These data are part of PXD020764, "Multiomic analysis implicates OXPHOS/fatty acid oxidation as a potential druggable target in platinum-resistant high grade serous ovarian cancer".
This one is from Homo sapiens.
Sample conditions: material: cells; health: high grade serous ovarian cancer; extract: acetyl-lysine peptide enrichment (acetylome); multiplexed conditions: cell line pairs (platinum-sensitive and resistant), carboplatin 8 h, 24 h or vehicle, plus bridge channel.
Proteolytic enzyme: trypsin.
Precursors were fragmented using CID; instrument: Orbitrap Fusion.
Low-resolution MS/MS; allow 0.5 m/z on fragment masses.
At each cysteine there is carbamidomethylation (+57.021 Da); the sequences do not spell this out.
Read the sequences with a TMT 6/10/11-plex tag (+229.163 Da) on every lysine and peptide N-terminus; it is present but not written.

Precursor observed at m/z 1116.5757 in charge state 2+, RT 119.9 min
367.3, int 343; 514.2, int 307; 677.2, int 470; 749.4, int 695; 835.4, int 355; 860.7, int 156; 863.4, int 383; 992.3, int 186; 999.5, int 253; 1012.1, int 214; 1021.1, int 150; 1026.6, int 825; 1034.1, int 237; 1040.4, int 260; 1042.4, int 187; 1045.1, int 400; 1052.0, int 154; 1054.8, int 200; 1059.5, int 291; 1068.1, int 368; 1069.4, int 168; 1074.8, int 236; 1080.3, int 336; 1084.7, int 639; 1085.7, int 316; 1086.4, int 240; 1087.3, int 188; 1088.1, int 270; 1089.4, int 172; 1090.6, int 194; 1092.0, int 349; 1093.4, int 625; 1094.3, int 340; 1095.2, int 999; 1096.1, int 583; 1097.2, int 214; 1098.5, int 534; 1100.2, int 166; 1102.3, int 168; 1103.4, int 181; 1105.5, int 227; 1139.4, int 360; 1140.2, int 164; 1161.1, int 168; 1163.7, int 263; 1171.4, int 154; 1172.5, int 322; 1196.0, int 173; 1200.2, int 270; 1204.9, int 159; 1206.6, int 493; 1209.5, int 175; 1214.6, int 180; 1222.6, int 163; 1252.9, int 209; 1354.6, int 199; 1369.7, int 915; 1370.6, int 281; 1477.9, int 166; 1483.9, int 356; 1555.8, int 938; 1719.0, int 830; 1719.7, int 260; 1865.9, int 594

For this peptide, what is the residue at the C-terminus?
Arginine, i.e. R.

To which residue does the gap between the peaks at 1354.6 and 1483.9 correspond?
The match is glutamate (E): gap 129.3, residue mass 129.0.

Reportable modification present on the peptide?
No modification to report.

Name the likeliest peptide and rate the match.
HFYWYLTNEGIQYLR
How sure: 0.99

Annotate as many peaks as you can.
| m/z | ion |
|---|---|
| 749.4 | y6 |
| 992.3 | y8 |
| 1093.4 | y9 |
| 1206.6 | y10 |
| 1369.7 | y11 |
| 1555.8 | y12 |
| 1719.0 | y13 |
| 1865.9 | y14 |
| 367.3 | b1 |
| 514.2 | b2 |
| 677.2 | b3 |
| 863.4 | b4 |
| 1026.6 | b5 |
| 1139.4 | b6 |
| 1354.6 | b8 |
| 1483.9 | b9 |
| 1222.6 | b7-H2O |
| 835.4 | a4 |
| 1094.3 | y9 M+1 |
| 1140.2 | b6 M+1 |
| 1370.6 | y11 M+1 |

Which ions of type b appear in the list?
b1, b2, b3, b4, b5, b6, b8 and b9.

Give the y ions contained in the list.
y6, y8, y9, y10, y11, y12, y13 and y14.

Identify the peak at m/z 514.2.
m/z: 514.2 | Ion: b2 | Description: the first 2 residues (HF), charge 1+